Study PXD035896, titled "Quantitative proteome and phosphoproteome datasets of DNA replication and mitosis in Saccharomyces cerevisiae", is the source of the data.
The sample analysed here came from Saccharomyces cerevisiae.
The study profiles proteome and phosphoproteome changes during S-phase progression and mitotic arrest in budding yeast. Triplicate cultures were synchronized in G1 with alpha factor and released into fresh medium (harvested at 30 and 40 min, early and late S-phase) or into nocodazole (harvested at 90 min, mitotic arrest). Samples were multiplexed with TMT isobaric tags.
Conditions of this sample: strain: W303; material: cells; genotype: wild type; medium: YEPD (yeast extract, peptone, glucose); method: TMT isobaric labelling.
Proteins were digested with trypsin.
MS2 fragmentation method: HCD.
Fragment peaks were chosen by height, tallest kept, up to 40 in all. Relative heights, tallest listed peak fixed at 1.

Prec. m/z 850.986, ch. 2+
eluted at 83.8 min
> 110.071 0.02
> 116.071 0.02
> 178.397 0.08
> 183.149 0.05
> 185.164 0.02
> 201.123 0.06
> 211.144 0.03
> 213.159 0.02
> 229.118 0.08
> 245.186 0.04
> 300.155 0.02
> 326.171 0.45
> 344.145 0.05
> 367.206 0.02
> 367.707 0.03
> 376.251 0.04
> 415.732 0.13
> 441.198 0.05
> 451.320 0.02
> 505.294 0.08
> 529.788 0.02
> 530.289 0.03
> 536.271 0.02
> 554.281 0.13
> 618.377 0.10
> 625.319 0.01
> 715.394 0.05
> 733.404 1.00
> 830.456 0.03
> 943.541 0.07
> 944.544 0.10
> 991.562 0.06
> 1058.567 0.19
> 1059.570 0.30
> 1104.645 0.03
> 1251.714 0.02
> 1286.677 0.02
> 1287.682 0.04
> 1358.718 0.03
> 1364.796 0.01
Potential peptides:
1. [TMTpro]-AELDPLDIDAVLL (confidence 99%)
Monoisotopic mass: 1699.9569 Da
Intensity explained: 73%
Backbone bonds with an ion: 9 of 12
Protein match: Ribosome-associated complex subunit SSZ1 (SSZ1, P38788)
Taxon: Saccharomyces cerevisiae
Measured neutral mass: 1699.957 Da
Residues the ladder does not order: I8-D9, A10-V11
Assignments:
> 110.071 0.02 [none]
> 116.071 0.02 [none]
> 178.397 0.08 [none]
> 183.149 0.05 [int PL-CO]
> 185.164 0.02 [int VL-CO]
> 201.123 0.06 [int LD-CO]
> 211.144 0.03 [int PL]
> 213.159 0.02 [int VL]
> 229.118 0.08 [int LD]
> 245.186 0.04 [y2]
> 300.155 0.02 [int IDA]
> 326.171 0.45 [int LDP]
> 344.145 0.05 [int DID]
> 367.206 0.02 [none]
> 367.707 0.03 [none]
> 376.251 0.04 [b1]
> 415.732 0.13 [none]
> 441.198 0.05 [int DPLD]
> 451.320 0.02 [none]
> 505.294 0.08 [b2]
> 529.788 0.02 [none]
> 530.289 0.03 [none]
> 536.271 0.02 [none]
> 554.281 0.13 [int PLDID]
> 618.377 0.10 [b3]
> 625.319 0.01 [int PLDIDA]
> 715.394 0.05 [b4-H2O]
> 733.404 1.00 [b4]
> 830.456 0.03 [b5]
> 943.541 0.07 [b6]
> 944.544 0.10 [none]
> 991.562 0.06 [none]
> 1058.567 0.19 [b7]
> 1059.570 0.30 [none]
> 1104.645 0.03 [none]
> 1251.714 0.02 [none]
> 1286.677 0.02 [b9]
> 1287.682 0.04 [none]
> 1358.718 0.03 [none]
> 1364.796 0.01 [none]